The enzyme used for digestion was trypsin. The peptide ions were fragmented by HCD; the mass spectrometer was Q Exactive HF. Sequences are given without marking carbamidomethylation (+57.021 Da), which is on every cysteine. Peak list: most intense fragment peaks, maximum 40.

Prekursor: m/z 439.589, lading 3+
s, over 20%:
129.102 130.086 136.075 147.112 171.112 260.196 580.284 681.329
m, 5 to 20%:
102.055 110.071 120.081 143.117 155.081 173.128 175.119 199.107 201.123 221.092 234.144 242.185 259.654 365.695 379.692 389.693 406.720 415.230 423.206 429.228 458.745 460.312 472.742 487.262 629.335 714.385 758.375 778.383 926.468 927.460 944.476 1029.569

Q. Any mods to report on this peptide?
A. No, nothing to report.

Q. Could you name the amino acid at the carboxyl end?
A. Lysine [K].

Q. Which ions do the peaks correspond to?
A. {"147.112": "y(1)", "260.196": "y(2)", "460.312": "y(4)", "629.335": "b(5)", "758.375": "b(6)", "379.692": "b(6)++", "429.228": "b(7)++", "944.476": "b(8)", "472.742": "b(8)++", "129.102": "y(1)-H2O", "130.086": "y(1)-NH3", "242.185": "y(2)-H2O", "199.107": "b(2)-NH3", "926.468": "b(8)-H2O", "102.055": "immonium E"}

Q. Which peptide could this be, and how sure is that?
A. SKREQEVSILK
Est. probability: 0.99

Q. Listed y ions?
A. y1, y2 and y4.